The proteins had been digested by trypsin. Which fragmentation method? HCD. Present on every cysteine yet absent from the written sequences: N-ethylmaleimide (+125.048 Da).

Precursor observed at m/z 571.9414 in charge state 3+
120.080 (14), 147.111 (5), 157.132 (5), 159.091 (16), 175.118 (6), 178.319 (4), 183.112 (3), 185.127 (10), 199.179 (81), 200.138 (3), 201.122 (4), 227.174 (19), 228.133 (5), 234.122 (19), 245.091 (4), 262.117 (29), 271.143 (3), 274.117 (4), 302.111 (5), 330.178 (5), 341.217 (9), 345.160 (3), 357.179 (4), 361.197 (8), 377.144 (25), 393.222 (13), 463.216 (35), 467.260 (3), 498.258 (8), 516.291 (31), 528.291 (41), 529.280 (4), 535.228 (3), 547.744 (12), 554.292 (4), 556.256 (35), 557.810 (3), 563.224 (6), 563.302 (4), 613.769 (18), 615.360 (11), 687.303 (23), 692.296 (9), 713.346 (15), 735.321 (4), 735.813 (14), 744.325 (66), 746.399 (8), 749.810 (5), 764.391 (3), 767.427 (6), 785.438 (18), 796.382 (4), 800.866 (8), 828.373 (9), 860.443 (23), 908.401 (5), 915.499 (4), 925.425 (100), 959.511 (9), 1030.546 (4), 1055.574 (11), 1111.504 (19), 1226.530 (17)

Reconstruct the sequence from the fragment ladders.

For the precursor at m/z 571.9414 in charge state 3+, the neutral mass is 1712.802 Da.

Stepping through the y ions from the C-terminus, beginning from water plus a proton (19.018):
y1 175.118: +156.100 = R
y2 361.197: +186.079 = W
y3 498.258: +137.061 = H
y5 713.346: +215.088 = a gap (could be N + T, or Q + S, in either order)
y6 828.373: +115.027 = D
y7 925.425: +97.052 = P
y8 1111.504: +186.079 = W
y9 1226.530: +115.026 = D
Intact peptide (MH+) less the final y ion: 487.28 = residues left unassigned

b series, read from the N-terminus, starting from a proton (1.007):
b2 227.174: +226.167 = perhaps L/I + L/I
b3 341.217: +114.043 = N

Across the two ladders, b 341.217 to the complement of y 1226.530: 147.07 = F

From these steps alone: {226.167}NFDWPD{215.088}HWR.

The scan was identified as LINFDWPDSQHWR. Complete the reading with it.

226.167: LI, 226.168 by calculation
215.088: SQ, 215.091 by calculation
Total: 1712.806 Da calculated, 1712.802 Da from the precursor.

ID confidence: 99%
Explained peaks:
120.080	imm. F
159.091	imm. W
175.118	y1
199.179	a2
200.138	internal IN-CO
227.174	b2
228.133	internal IN
234.122	internal NF-CO
262.117	internal NF
274.117	internal DW-CO
302.111	internal DW
341.217	b3
357.179	y5++
361.197	y2
377.144	internal NFD
463.216	y7++
498.258	y3
547.744	y8-NH3++
556.256	y8++
563.224	internal NFDW
613.769	y9++
687.303	y10++
713.346	y5
735.321	y11-H2O++
735.813	y11-NH3++
744.325	y11++
800.866	y12++
828.373	y6
908.401	y7-NH3
925.425	y7
1111.504	y8
1226.530	y9